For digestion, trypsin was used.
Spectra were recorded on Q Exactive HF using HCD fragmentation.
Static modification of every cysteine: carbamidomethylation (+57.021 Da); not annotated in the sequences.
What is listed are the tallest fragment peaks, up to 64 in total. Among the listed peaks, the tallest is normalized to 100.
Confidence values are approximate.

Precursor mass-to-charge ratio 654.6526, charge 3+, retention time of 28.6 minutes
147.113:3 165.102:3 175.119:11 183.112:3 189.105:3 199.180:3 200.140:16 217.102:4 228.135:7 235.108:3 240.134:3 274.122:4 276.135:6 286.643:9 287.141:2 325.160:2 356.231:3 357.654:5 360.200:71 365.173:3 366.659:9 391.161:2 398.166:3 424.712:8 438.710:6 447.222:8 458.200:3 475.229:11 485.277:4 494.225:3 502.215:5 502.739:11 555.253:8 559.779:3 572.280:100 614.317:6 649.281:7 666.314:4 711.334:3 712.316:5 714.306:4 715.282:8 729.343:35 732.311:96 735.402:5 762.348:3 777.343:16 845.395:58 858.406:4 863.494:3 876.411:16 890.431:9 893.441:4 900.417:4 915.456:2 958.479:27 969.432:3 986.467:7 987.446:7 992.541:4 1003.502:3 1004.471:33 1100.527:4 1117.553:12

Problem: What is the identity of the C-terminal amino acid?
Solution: The residue is arginine (R).

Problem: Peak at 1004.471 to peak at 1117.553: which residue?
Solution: The observed gap, 113.082, agrees with the residue mass of leucine or isoleucine (L/I), 113.084.

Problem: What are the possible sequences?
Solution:
#1 NLKEEDFQLLCPDGQR - near certain

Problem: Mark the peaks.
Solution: 175.119 is y1+ | 360.200 is y3+ | 475.229 is y4+ | 572.280 is y5+ | 286.643 is y5++ | 732.311 is y6+ | 366.659 is y6++ | 845.395 is y7+ | 958.479 is y8+ | 228.135 is b2+ | 356.231 is b3+ | 485.277 is b4+ | 614.317 is b5+ | 729.343 is b6+ | 365.173 is b6++ | 876.411 is b7+ | 438.710 is b7++ | 1004.471 is b8+ | 502.739 is b8++ | 1117.553 is b9+ | 458.200 is y4-NH3+ | 555.253 is y5-NH3+ | 714.306 is y6-H2O+ | 715.282 is y6-NH3+ | 357.654 is y6-H2O++ | 915.456 is y15-H2O++ | 711.334 is b6-H2O+ | 712.316 is b6-NH3+ | 858.406 is b7-H2O+ | 986.467 is b8-H2O+ | 987.446 is b8-NH3+ | 494.225 is b8-NH3++ | 1100.527 is b9-NH3+ | 200.140 is a2+ | 274.122 is int(LC) | 276.135 is int(FQ) | 391.161 is int(DFQ) | 398.166 is int(PDGQ) | 502.215 is int(KEED)

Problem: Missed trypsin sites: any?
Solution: Yes, 1; the enzyme did not cut after K3.

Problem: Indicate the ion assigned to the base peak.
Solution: Ion: y5+. m/z: 572.280. Corresponds to the last 5 residues (PDGQR), charge 1+.

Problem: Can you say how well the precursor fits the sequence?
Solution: The expected m/z is 654.6510, making the error +2.4 ppm.

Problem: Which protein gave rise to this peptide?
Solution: Serotransferrin (LOC103679015, A0A8M1GDF9, Ursus maritimus), residues 583 to 598 (other genes whose proteins hold it: 1).